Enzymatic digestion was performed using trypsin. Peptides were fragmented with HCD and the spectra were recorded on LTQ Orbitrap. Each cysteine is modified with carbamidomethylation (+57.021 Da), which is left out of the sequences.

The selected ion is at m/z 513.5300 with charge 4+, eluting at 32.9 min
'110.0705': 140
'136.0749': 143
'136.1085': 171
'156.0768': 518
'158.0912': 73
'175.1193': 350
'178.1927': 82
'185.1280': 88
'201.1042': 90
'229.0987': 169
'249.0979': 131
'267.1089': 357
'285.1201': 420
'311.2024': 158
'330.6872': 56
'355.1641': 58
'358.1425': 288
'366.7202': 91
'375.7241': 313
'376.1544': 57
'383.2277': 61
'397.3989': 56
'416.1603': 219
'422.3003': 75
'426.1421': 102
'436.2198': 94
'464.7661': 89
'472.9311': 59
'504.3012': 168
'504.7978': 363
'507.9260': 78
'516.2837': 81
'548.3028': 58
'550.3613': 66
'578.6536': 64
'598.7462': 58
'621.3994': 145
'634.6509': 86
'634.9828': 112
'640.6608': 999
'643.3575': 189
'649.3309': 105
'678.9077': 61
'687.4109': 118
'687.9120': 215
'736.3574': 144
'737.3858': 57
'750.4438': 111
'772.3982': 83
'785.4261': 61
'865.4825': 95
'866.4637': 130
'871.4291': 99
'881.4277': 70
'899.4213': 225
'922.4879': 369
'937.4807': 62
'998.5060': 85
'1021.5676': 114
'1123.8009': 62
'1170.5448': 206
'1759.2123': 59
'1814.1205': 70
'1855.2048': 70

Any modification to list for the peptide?
Yes, it is modified: a deuterated dimethyl label on the N-terminus, a deuterated dimethyl label on K6 and a deuterated dimethyl label on K17.

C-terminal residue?
Residue: arginine (R).

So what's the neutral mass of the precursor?
Neutral mass: 2050.091 Da; formula: (m/z − 1.00728) × 4.

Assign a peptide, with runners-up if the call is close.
{"(+32.06)-VGMGQK(+32.06)DSYVGDEAQSK(+32.06)R": 0.90}

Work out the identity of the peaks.
175.1193 -> y1 +R | 422.3003 -> y3 +SK(+32.06) | 550.3613 -> y4 +Q | 621.3994 -> y5 +A | 311.2024 -> y5++ | 750.4438 -> y6 +E | 375.7241 -> y6++ | 865.4825 -> y7 +D | 922.4879 -> y8 +G | 1021.5676 -> y9 +V | 516.2837 -> y13+++ | 866.4637 -> y15++ +GQ | 640.6608 -> y17+++ +GM | 158.0912 -> y1-NH3 | 366.7202 -> y6-H2O++ | 136.0749 -> immonium Y

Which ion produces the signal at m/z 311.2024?
It is y5++ at m/z 311.2024: the last 5 residues (AQSKR), charge 2+.